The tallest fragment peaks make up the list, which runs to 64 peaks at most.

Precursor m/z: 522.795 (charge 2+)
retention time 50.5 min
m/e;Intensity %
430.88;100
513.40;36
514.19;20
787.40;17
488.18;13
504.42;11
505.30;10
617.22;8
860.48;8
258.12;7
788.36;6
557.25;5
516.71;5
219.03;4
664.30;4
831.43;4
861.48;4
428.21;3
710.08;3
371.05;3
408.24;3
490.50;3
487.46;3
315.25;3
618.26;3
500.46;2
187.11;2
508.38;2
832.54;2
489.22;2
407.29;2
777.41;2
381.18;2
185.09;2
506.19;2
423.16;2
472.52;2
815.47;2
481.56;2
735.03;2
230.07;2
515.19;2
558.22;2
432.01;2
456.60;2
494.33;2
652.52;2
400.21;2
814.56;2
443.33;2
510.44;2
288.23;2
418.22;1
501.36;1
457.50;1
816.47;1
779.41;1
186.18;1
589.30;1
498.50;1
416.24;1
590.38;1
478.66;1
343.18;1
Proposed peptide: LAPVFVENR (60%)
What each peak is: [(185.09, "b2"), (381.18, "b4"), (430.88, "y7²⁺"), (513.40, "prec-H2O²⁺"), (664.30, "y5"), (860.48, "y7"), (861.48, "y7 13C")]

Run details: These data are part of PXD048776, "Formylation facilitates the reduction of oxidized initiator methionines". Sample organism: Escherichia coli. Experimental condition: method: C18 nanoLC, Orbitrap Fusion Lumos, positive mode, DDA CID. Proteolysis: trypsin. For these spectra the fragmentation method was CID. Low-resolution MS/MS; allow 0.5 m/z on fragment masses.